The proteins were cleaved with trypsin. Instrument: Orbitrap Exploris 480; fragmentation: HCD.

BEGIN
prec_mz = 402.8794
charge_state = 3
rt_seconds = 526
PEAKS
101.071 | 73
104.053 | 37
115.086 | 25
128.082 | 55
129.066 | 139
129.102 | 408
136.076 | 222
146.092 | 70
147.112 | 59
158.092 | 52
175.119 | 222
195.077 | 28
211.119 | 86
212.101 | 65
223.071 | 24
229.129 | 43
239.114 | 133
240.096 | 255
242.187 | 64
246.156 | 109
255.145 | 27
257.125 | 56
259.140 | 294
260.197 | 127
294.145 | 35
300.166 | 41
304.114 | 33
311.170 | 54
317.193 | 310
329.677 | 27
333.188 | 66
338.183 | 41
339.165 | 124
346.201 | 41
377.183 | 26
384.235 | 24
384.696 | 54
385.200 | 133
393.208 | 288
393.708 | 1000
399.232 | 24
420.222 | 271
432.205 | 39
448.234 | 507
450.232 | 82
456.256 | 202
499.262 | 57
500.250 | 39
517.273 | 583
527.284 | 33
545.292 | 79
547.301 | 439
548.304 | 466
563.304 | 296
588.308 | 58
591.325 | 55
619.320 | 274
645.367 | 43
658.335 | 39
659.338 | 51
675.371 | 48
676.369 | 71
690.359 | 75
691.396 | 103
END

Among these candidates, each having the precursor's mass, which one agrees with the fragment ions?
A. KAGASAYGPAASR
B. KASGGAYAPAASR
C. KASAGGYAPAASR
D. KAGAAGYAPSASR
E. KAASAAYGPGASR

The answer is D. b and y ions matched to peaks: 2 for A, 2 for B, 2 for C, 10 for D and 2 for E.

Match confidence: 95%
Peaks accounted for: 175.119 (y1); 333.188 (y3); 420.222 (y4); 517.273 (y5); 259.140 (y5^2); 588.308 (y6); 399.232 (b5); 456.256 (b6); 619.320 (b7); 690.359 (b8); 158.092 (y1-NH3); 499.262 (y5-H2O); 500.250 (y5-NH3); 311.170 (b4-NH3); 385.200 (b9-H2O^2); 591.325 (a7); 257.125 (GAAG internal); 136.076 (immonium Y)